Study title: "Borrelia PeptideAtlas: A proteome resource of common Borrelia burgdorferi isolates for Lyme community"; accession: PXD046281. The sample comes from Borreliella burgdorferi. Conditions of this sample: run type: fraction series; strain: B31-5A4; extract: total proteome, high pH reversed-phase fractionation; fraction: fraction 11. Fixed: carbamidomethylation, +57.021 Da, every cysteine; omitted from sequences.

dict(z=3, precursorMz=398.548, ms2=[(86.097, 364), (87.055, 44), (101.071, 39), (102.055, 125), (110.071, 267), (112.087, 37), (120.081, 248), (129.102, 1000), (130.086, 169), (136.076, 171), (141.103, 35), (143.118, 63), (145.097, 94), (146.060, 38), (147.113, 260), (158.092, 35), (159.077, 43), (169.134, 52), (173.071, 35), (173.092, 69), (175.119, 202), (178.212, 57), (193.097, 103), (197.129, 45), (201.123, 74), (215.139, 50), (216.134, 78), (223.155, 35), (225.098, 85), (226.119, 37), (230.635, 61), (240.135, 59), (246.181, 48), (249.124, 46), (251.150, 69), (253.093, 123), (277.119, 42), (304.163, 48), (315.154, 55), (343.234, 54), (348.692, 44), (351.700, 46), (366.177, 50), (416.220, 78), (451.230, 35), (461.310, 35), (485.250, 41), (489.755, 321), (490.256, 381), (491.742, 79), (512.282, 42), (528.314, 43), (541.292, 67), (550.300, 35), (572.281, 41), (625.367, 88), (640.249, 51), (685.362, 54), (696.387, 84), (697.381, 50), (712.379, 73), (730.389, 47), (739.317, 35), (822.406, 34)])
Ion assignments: [(147.11, "y1"), (246.18, "y2"), (490.26, "y8++"), (215.14, "b2"), (343.23, "b3"), (528.31, "b5"), (625.37, "b6"), (129.10, "y1-H2O"), (130.09, "y1-NH3"), (197.13, "b2-H2O"), (86.10, "immonium L/I"), (87.06, "immonium N"), (112.09, "immonium R-NH3")]
Proposed peptides:
1. TLKANPS[Phospho]RVK | almost certain, 99%
Molecular formula: C48H89N16O17P; Calculated monoisotopic mass: 1192.6329 Da; Backbone bonds with an ion: 6 of 9; Observed mass: 1192.622 Da; Order taken from the database: T1-L2, A4-N5, S7-R8